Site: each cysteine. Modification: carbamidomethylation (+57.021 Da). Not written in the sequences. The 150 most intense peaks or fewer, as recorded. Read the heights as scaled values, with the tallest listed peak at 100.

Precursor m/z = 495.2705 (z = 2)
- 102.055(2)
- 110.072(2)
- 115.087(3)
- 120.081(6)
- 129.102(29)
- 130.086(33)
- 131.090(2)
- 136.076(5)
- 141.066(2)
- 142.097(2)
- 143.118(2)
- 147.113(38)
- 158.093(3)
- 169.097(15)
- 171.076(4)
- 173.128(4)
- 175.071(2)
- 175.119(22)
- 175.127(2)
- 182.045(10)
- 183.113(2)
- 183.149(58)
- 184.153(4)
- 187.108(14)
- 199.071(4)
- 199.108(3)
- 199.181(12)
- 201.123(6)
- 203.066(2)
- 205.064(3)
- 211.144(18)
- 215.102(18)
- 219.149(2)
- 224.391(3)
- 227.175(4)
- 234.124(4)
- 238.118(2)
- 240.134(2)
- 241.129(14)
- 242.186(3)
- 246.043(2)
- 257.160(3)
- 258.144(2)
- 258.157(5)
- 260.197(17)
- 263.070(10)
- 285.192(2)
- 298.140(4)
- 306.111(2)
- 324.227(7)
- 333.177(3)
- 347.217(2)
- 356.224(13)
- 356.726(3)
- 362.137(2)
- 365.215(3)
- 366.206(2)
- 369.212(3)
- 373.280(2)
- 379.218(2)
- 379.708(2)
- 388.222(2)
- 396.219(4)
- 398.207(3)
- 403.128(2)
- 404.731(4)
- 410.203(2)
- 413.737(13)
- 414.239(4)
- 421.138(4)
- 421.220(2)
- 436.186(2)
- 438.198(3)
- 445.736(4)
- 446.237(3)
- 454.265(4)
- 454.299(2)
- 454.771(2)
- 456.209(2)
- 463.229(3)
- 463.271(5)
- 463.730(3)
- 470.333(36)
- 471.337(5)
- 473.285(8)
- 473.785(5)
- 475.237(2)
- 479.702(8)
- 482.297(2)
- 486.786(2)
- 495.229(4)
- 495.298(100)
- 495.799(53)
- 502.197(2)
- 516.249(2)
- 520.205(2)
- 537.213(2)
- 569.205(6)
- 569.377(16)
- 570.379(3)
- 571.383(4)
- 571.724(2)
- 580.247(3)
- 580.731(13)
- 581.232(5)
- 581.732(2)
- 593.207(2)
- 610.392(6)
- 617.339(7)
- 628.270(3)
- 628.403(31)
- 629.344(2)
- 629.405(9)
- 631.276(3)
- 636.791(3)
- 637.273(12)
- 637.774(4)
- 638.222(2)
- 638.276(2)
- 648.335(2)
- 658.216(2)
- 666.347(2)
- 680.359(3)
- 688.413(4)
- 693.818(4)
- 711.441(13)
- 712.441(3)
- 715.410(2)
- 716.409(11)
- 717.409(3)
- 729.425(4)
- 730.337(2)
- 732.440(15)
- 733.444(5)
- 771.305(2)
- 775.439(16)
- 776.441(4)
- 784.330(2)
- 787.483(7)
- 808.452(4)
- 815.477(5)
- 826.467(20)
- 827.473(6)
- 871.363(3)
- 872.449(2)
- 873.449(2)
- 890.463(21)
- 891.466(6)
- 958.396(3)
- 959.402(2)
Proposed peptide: VDM[+15.9949]GTPILK (99%)
Precursor mass error: +0.1 ppm; Share of listed intensity explained: 39%; Bonds covered: 8 of 8; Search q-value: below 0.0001; Precursor neutral mass: 988.526 Da; Order not fixed by the main ion series: none
Peak annotations: 147.113 y1; 260.197 y2; 373.280 y3; 470.333 y4; 571.383 y5; 628.403 y6; 775.439 y7; 388.222 y7^2; 890.463 y8; 445.736 y8^2; 215.102 b2; 362.137 b3; 520.205 b5; 730.337 b7; 129.102 y1-18; 130.086 y1-17; 242.186 y2-18; 610.392 y6-18; 711.441 y7-64; 356.224 y7-64^2; 379.218 y7-18^2; 379.708 y7-17^2; 826.467 y8-64; 872.449 y8-18; 413.737 y8-64^2; 298.140 b3-64; 456.209 b5-64; 502.197 b5-18; 666.347 b7-64; 187.108 a2; 463.271 prec-64^2; 306.111 internal M[+15.9949]GT; 324.227 internal PIL; 369.212 internal GTPI; 421.138 internal DM[+15.9949]GT; 131.090 y1-17+i; 356.726 y7-64^2+i; 414.239 y8-64^2+i; 446.237 y8^2+i; 471.337 y4+i; 629.405 y6+i; 712.441 y7-64+i; 776.441 y7+i; 827.473 y8-64+i; 873.449 y8-18+i; 891.466 y8+i
Likely interfering peptide: TRYPVVVR, 2+, precursor 495.30. Ions: 175.119 y1; 258.157 b2; 421.220 b3; 569.377 y5; 617.339 b5; 716.409 b6; 732.440 y6; 815.477 b7

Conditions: Recorded for this sample: organism: Arabidopsis thaliana; strain: Col-0; material: purified chloroplasts from rosette leaves; time: about 9 weeks after sowing; medium: potting mix, short day (10 h light); extract: PreOmics iST lysis, S-trap tryptic digest. Digestion enzyme: trypsin. Precursors were fragmented using HCD; instrument: Q Exactive HF.